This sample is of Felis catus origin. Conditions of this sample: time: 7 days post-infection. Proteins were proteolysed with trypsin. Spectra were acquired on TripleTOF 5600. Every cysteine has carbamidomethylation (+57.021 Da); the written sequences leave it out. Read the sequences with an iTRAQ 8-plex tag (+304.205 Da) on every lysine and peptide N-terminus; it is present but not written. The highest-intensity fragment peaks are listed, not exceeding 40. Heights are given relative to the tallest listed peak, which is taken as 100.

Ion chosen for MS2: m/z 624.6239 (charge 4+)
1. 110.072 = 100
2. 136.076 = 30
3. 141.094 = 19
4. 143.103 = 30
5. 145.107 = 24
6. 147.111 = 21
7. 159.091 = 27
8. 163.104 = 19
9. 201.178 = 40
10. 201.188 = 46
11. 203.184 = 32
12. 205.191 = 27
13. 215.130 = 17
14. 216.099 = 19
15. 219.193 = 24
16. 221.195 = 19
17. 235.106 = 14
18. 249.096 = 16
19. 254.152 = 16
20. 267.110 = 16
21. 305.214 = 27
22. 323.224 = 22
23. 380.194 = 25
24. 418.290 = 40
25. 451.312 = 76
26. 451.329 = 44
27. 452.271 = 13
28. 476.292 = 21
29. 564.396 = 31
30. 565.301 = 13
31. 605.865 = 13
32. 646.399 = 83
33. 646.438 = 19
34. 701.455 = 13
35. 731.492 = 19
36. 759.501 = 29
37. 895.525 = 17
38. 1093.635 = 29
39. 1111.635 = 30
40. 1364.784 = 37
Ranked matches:
#1 LIDLHTNVATAVLEHIK: 99%
PTMs: only the fixed ones
Precursor error: -2.7 ppm
Share of listed intensity explained: 43%
From protein: Sec1 family domain containing 1 (SCFD1, A0ABI7YZY4)
Measured neutral mass: 2494.466 Da
Peak identities: 110.072 (Imm-H), 646.399 (b3), 451.312 (y1), 418.290 (b1), 1364.784 (b10-H2O), 564.396 (y2), 1111.635 (b7), 759.501 (b4), 1093.635 (b7-H2O), 731.492 (a4), 605.865 (b8++), 701.455 (y3)